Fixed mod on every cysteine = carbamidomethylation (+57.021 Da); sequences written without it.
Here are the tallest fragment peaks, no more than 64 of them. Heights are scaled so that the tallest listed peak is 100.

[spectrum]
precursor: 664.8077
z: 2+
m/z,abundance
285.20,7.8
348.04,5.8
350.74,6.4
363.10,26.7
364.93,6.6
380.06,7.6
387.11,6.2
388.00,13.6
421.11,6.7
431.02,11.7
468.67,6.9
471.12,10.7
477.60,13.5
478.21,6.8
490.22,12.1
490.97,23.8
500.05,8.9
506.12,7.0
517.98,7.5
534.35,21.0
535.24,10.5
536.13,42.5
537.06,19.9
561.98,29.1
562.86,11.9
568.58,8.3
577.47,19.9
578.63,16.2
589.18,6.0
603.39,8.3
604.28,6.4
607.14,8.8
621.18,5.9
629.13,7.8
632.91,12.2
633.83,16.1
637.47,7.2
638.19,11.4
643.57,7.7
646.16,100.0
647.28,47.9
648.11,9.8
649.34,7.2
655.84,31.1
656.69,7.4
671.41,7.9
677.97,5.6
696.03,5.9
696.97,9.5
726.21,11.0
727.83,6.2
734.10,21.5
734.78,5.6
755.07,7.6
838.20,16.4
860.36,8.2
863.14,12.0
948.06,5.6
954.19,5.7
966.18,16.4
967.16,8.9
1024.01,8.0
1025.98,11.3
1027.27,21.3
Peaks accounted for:
mz,ion
363.10,y3+
490.97,y4+
561.98,y5+
632.91,y6+
734.10,y7+
863.14,y8+
621.18,y11++
696.03,b6+
838.20,b8+
966.18,b9+
677.97,b6-H2O+
948.06,b9-H2O+
655.84,prec-H2O++
562.86,y5+ isotope
967.16,b9+ isotope
Ranking:
1. SSQYETAAQTSR: 99%
Modifications: none; Elemental formula: C53H85N17O23; Error: +0.3 ppm; Matched intensity: 27%; Bond coverage: 7 of 11; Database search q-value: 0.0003; Species: Ceratopteris richardii; Order not shown by the fragments: S2-Y4, T10-R12

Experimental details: The sample was obtained from Ceratopteris richardii. Sample conditions: run type: fraction series; material: frond extract; extract: native extract, size exclusion chromatography. Proteins were subjected to digestion with trypsin. The instrument in this experiment was Orbitrap Fusion. Fragment m/z values are accurate only to about 0.5.